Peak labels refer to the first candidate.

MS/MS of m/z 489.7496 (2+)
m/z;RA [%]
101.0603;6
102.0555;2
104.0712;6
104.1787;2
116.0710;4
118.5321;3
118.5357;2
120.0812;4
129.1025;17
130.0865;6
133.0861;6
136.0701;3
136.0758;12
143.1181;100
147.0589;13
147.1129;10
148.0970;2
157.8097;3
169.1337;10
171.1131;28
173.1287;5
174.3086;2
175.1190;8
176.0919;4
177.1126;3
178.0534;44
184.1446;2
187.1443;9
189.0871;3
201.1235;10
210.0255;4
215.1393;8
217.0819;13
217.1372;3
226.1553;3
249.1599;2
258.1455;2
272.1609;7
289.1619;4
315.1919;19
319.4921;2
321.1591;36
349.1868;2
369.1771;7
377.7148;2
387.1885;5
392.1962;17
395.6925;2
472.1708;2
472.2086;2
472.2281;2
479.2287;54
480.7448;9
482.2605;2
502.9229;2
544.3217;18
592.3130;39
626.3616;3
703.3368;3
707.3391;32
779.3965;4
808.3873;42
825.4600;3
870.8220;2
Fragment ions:
129.1025	y1-H2O+
130.0865	y1-NH3+
143.1181	a2+
147.1129	y1+
171.1131	b2+
173.1287	int(LS-CO)
187.1443	int(LT-CO)
189.0871	int(TD-CO)
201.1235	int(LS)
215.1393	int(LT)
217.0819	int(TD)
272.1609	b3+
321.1591	y2+
369.1771	b4-H2O+
387.1885	b4+
392.1962	y3+
395.6925	y7-H2O++
479.2287	y4+
480.7448	precursor-H2O++
482.2605	b5-H2O+
592.3130	y5+
707.3391	y6+
808.3873	y7+
Assignment: GLTDLSAC[+71.0371]K
Assignment confidence: 0.90
Could also be: none
Cleavages seen: 7 of 8; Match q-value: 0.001; From protein: Nucleolar protein 56 (Nop56, Q9D6Z1); Precursor neutral mass: 977.485 Da; Stretches of unproven order: G1-L2

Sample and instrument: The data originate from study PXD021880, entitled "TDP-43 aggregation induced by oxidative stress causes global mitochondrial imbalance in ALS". Sample: Mus musculus. Enzyme: trypsin. Instrument for these spectra: Q Exactive HF. Where isotope peaks gave a fragment's charge, it was converted to its singly charged m/z.